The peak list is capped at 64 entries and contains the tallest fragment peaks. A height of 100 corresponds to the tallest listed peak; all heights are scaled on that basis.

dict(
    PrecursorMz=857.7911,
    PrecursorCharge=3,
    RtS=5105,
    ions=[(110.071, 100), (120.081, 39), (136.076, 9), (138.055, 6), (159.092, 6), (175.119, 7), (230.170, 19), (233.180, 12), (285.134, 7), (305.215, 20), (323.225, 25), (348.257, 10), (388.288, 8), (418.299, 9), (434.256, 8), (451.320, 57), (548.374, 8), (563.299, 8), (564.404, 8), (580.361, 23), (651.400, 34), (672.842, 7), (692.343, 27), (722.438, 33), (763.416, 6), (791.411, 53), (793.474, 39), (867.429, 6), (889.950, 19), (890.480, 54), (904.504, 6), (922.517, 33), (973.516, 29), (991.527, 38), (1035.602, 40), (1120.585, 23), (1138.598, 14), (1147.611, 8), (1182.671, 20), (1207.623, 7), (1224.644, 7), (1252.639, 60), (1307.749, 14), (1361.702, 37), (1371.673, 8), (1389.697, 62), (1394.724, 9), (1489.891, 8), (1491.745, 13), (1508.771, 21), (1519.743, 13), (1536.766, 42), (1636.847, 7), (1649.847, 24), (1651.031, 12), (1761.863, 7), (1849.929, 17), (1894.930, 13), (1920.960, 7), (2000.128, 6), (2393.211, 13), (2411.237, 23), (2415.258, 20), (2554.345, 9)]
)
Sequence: [TMTpro]-EEEVVTFNHFLEAAAEK[TMTpro] [99%]
Explained intensity: 77%; Residues whose order the peaks leave open: none
Peak assignments: 451.320 (y1), 580.361 (y2), 651.400 (y3), 722.438 (y4), 793.474 (y5), 922.517 (y6), 1035.602 (y7), 1182.671 (y8), 434.256 (b1), 563.299 (b2), 692.343 (b3), 791.411 (b4), 890.480 (b5), 991.527 (b6), 1138.598 (b7), 1252.639 (b8), 1389.697 (b9), 1536.766 (b10), 1649.847 (b11), 889.950 (b12²⁺), 1849.929 (b13), 1920.960 (b14), 904.504 (y6-H2O), 973.516 (b6-H2O), 1120.585 (b7-H2O), 1519.743 (b10-NH3), 1761.863 (b12-NH3), 763.416 (a4), 1224.644 (a8), 1361.702 (a9), 1508.771 (a10), 285.134 (internal HF), 110.071 (H immonium), 120.081 (F immonium), 305.215 (tag ion)

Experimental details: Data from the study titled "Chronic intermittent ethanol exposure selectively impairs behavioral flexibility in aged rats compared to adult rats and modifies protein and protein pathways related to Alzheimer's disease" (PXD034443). Organism of origin: Rattus norvegicus. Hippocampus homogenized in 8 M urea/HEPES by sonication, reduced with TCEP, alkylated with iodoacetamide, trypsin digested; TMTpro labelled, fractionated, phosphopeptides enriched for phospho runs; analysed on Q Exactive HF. Sample conditions: material: hippocampus; time: aged (70 weeks old at start); tmt mix: ethanol gavage and water gavage rats; fraction: 20. enzyme=trypsin. The experiment used Q Exactive HF as its mass spectrometer.